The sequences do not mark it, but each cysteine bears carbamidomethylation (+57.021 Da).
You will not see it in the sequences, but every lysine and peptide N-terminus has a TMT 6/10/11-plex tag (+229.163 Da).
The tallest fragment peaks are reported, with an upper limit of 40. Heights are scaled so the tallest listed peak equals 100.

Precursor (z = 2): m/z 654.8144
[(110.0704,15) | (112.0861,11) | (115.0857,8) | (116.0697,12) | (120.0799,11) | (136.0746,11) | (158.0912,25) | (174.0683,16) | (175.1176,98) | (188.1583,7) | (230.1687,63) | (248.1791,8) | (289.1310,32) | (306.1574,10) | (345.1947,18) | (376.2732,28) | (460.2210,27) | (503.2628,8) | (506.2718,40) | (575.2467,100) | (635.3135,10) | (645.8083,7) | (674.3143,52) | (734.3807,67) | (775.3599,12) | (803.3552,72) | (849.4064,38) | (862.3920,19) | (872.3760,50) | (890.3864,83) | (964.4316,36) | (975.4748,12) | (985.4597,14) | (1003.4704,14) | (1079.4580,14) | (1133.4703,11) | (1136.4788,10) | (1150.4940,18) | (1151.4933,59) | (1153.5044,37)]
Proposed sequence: DDDVESIMR - 99%
Calculated mass: 1307.6230 Da
Precursor mass error: -6.7 ppm
Explained intensity: 77%
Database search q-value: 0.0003
Residues whose order the peaks leave open: none
Peak labels:
112.09 immonium R-17
158.09 y1-17
175.12 y1
230.17 whole tag
289.13 y2-17
306.16 y2
345.19 b1
460.22 b2
506.27 y4
575.25 b3
635.31 y5
645.81 parent-18^2+
674.31 b4
734.38 y6
775.36 a5
803.36 b5
849.41 y7
862.39 a6
872.38 b6-18
890.39 b6
964.43 y8
975.47 a7
985.46 b7-18
1003.47 b7

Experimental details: Protease used: trypsin. Fragmentation: HCD.